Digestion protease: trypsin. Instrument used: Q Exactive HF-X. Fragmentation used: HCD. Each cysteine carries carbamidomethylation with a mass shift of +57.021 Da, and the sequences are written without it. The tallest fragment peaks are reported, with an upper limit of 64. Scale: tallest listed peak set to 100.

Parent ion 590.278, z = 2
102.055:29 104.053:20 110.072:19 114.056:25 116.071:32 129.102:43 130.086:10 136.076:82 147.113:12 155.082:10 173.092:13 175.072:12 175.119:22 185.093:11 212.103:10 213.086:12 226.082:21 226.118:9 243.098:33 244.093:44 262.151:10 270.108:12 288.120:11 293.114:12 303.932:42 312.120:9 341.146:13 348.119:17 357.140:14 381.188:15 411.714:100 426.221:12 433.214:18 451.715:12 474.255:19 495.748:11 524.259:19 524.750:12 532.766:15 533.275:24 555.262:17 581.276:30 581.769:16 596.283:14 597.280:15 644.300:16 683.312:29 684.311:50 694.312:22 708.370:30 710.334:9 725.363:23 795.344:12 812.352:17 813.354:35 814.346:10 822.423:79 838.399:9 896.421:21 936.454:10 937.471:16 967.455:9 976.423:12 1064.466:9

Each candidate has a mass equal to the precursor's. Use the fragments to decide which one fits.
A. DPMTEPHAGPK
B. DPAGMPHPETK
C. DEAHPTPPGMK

It's B: DPAGMPHPETK.

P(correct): 0.99
Identified fragments: 129.102: y1-H2O+; 708.370: y6+; 581.276: prec-H2O++; 102.055: immonium E; 896.421: y8+; 104.053: immonium M; 474.255: y4+; 110.072: immonium H; 524.259: y10-NH3++; 581.769: prec-NH3++; 532.766: y10++; 341.146: b4+; 147.113: y1+; 213.086: b2+; 185.093: a2+; 130.086: y1-NH3+; 967.455: y9+
Probably mixed in: DSYESYGNSR (2+, m/z 589.24): 175.119: y1+; 262.151: y2+; 433.214: y4+; 596.283: y5+; 683.312: y6+; 812.352: y7+